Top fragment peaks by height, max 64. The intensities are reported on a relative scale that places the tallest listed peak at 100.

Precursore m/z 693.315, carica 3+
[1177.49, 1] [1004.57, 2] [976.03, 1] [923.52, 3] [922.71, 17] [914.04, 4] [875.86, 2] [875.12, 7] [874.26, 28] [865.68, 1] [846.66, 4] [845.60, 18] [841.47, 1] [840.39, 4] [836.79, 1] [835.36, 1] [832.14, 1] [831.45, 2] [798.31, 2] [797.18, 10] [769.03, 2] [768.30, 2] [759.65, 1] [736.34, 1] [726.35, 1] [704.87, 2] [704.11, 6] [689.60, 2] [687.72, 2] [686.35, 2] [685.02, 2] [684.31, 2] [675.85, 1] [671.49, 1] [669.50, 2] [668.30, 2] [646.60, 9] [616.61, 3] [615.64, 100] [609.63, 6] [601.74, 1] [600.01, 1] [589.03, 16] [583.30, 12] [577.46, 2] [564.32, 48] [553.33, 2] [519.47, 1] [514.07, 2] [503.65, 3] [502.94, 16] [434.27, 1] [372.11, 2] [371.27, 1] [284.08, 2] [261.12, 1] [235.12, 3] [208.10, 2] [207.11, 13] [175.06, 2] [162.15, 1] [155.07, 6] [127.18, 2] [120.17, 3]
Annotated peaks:
immonium F	120.17
y1+	175.06
a2+	207.11
b2+	235.12
y9++	502.94
y16+++	564.32
y17+++	583.30
y11++	589.03
y18+++	615.64
y12++	646.60
y13++	704.11
y14++	768.30
y15++	797.18
y16++	845.60
y18++	922.71
Possible peptides:
1. SFPGPGEDDGDLGGFNQGRR	0.99
Elemental formula: C87H128N28O32; Monoisotopic mass: 2076.9249 Da; Intensity explained: 69%; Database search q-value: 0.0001; Order not shown by the fragments: S1-F2, G10-D11, L12-R19

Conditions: Derived from Methylorubrum extorquens PA1. Sample conditions: strain: PA1; material: bacterial cells; setting: in planta (Arabidopsis thaliana phyllosphere). The enzyme used for digestion was trypsin. Recorded with HCD fragmentation (instrument: Orbitrap Fusion). Fragments were measured at unit resolution, so match them within 0.5 m/z.